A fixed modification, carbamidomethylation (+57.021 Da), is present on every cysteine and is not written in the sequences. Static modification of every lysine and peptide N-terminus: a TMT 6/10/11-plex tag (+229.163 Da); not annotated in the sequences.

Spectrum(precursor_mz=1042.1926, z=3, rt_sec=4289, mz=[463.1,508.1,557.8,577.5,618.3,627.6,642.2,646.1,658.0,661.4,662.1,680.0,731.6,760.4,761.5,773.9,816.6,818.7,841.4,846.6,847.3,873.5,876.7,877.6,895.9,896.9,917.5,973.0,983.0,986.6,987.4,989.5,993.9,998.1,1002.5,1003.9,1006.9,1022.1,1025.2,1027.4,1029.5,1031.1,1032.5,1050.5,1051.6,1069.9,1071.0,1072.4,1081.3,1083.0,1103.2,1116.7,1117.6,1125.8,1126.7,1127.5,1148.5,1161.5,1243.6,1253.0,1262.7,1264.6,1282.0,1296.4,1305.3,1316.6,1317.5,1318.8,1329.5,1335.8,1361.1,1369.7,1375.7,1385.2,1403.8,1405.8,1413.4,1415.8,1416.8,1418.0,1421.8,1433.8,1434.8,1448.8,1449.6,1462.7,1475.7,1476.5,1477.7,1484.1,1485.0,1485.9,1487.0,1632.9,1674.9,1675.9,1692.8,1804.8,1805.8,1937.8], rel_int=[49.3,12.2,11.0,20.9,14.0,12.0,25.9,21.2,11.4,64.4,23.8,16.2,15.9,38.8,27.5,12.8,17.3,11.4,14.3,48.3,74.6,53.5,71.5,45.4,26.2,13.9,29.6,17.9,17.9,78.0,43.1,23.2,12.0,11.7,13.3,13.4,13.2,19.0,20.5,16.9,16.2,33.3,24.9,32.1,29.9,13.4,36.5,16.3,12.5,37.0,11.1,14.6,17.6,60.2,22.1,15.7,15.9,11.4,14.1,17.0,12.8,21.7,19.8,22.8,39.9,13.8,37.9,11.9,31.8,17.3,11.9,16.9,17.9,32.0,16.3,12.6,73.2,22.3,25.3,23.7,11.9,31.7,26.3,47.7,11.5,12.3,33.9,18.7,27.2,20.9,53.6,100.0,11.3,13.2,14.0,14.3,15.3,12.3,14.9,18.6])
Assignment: ASEENLLSSSSVPSADRDSSPTTNSK
Conf.: 99%
Modifications: only the fixed ones | Cleavages seen: 11 of 25 | Protein's organism: Homo sapiens | Order not shown by the fragments: A1-S2, E3-N5, P13-D18, P21-T23, S25-K26
Labelled peaks:
- y(2), 463.1
- y(3), 577.5
- y(10)++ or y(4)-NH3, 661.4
- b(5), 760.4
- y(14)++, 846.6
- b(6), 873.5
- y(6), 876.7
- y(6) isotope, 877.6
- y(15)++, 895.9
- y(17)++, 983.0
- b(7), 986.6
- y(8)-H2O, 1032.5
- y(8), 1050.5
- b(11)-H2O, 1316.6
- y(24)++, 1369.7
- b(12)-H2O, 1415.8
- b(12)-NH3, 1416.8
- b(12)-NH3 isotope, 1418.0
- b(12), 1433.8
- b(12) isotope, 1434.8

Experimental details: Sample from Homo sapiens. Digestion of the proteins employed trypsin. Precursors were fragmented using CID; instrument: Orbitrap Fusion Lumos. Expect fragment mass errors of up to 0.5 m/z.